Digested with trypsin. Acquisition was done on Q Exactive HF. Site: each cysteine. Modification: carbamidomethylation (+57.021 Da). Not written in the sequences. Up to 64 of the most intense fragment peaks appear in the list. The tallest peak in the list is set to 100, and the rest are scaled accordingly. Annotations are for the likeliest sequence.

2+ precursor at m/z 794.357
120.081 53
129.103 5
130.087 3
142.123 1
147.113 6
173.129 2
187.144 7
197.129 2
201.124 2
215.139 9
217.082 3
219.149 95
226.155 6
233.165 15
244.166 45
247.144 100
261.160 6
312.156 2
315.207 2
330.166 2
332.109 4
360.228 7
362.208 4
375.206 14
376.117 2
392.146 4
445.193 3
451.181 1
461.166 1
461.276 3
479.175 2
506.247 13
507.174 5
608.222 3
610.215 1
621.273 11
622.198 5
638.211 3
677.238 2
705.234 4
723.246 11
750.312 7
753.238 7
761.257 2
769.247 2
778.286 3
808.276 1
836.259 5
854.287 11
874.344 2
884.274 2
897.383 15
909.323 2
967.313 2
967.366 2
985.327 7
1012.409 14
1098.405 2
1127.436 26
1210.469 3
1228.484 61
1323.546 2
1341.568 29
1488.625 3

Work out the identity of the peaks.
247.144 (b2); 219.149 (a2); 1228.484 (y10); 120.081 (imm F); 244.166 (y2); 1341.568 (y11); 1127.436 (y9); 897.383 (y7); 233.165 (internal-FI-CO); 1012.409 (y8); 375.206 (y3); 506.247 (y4); 621.273 (y5); 215.139 (internal-IT); 750.312 (y6); 360.228 (b3); 187.144 (internal-IT-CO); 147.113 (y1); 226.155 (y2-H2O); 261.160 (internal-FI); 507.174 (internal-DDFQ(+0.98)); 129.103 (y1-H2O); 392.146 (internal-DFQ(+0.98)); 332.109 (internal-TDD); 362.208 (internal-FIT); 1210.469 (y10-H2O); 1488.625 (y12); 461.276 (b4); 130.087 (y1-NH3); 217.082 (internal-TD); 445.193 (internal-ITDD); 479.175 (internal-TDDF); 376.117 (internal-Q(+0.98)DM); 1323.546 (y11-H2O); 197.129 (internal-IT-H2O); 330.166 (internal-ITD); 312.156 (internal-ITD-H2O)

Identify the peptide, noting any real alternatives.
1. VFITDDFQ(+0.98)DMMPK, probability 99%

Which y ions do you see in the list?
y1, y2, y3, y4, y5, y6, y7, y8, y9, y10, y11 and y12.

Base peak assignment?
Ion: b2. m/z: 247.144. Corresponds to the first 2 residues (VF), charge 1+.

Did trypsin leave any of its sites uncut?
It has none.